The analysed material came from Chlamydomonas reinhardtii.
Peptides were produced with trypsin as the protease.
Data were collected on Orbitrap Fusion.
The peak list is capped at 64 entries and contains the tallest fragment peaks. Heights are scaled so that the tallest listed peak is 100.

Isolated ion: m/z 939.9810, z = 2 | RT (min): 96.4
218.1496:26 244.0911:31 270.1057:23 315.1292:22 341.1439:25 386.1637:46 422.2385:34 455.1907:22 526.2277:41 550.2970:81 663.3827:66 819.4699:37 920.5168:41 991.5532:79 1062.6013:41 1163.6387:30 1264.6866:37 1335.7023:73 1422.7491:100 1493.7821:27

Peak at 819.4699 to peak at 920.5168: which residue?
Difference 101.0469, in line with threonine (T) (residue mass 101.0477).

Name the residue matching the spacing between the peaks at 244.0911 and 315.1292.
Measured gap 71.0381 versus residue mass 71.0371: a match to alanine (A).

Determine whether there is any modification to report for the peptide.
No, nothing to report.

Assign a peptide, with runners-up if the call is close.
- ADGAAASATTAATGVLGAGFAK 0.99

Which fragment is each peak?
y2 = 218.15, b3 = 244.09, b4 = 315.13, b5 = 386.16, y4 = 422.24, b7-H2O = 526.23, y6 = 550.30, y7 = 663.38, y9 = 819.47, y10 = 920.52, y11 = 991.55, y13 = 1163.64, y14 = 1264.69, y16 = 1422.75, y17 = 1493.78